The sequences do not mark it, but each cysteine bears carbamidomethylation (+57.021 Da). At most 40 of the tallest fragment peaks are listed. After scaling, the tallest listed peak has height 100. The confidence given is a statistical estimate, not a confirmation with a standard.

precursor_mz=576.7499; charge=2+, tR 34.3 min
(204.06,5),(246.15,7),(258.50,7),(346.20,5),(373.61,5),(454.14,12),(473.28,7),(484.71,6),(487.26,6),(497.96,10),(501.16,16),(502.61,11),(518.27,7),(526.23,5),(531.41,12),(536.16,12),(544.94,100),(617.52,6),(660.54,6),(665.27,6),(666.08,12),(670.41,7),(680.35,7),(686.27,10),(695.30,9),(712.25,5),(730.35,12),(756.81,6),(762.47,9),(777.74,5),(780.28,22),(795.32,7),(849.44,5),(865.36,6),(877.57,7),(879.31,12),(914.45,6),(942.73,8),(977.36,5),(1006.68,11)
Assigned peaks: 246.15 a2, 518.27 y4-H2O, 536.16 y4, 665.27 y5, 780.28 y6, 879.31 y7
Top hit: CLVDEEEMK (0.99)
Theoretical neutral mass: 1151.4839 Da | Intensity explained: 16% | Bond coverage: 4 of 8 | Taxon: Homo sapiens | Precursor neutral mass: 1151.485 Da | Stretches of unproven order: C1-L2, E6-K9

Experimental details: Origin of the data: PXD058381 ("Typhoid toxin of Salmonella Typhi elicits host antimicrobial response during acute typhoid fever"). Sample source (organism): Homo sapiens. Sample details: material: blood plasma, immunodepleted of 14 abundant proteins. Protein cleavage by trypsin. MS2 spectra: CID, acquired on LTQ Orbitrap Elite. The fragment scans are low resolution (about ±0.5 m/z).